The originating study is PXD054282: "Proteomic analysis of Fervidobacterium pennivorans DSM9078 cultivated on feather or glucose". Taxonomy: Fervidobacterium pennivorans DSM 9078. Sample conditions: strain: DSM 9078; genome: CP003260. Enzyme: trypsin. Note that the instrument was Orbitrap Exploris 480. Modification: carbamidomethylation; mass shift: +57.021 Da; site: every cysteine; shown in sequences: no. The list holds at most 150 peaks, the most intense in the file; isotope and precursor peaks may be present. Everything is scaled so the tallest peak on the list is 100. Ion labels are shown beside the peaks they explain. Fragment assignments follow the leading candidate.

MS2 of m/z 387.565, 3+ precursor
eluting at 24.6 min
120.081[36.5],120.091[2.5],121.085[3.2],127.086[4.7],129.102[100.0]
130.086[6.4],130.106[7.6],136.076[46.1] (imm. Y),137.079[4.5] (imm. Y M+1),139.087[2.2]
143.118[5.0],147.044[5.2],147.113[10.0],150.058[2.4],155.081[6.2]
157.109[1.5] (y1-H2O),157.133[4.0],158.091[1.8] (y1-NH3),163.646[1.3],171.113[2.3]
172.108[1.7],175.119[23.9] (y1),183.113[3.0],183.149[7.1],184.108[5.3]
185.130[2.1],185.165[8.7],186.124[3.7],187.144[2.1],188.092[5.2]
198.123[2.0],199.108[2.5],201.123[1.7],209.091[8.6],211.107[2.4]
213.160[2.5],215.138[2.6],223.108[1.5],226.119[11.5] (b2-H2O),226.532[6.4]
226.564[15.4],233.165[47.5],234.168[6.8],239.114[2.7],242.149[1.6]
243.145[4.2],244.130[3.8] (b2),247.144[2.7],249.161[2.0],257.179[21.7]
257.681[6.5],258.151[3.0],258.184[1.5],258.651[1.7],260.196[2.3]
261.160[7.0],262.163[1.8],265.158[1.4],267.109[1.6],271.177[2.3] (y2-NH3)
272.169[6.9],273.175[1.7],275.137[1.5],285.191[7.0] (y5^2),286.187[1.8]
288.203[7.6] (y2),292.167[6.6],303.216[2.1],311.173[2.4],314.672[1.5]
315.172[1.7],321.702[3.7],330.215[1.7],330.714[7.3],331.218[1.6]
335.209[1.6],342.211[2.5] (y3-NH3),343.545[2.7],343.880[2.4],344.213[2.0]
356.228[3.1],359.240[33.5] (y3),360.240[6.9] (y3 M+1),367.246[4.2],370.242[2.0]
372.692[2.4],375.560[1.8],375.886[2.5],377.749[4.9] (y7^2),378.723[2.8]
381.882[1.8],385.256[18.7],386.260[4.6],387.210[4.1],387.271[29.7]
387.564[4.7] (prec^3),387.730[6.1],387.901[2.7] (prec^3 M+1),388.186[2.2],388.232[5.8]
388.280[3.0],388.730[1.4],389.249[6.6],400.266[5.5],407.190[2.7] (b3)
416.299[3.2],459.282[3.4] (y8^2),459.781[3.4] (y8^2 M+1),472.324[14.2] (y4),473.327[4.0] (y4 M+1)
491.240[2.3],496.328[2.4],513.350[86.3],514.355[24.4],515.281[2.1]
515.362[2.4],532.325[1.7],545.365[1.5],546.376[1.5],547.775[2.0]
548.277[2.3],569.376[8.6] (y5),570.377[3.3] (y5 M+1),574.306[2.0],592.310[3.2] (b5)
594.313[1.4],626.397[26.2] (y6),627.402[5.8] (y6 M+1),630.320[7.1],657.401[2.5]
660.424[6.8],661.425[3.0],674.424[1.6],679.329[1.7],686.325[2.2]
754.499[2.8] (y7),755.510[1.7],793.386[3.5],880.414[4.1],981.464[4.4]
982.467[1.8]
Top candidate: DKYKGPIAIR, confident, 99%
Elemental formula: C53H89N15O14
Theoretical neutral mass: 1159.6713 Da
Protein's organism: Fervidobacterium pennivorans
Observed mass: 1159.673 Da
Residues whose order the peaks leave open: D1-K2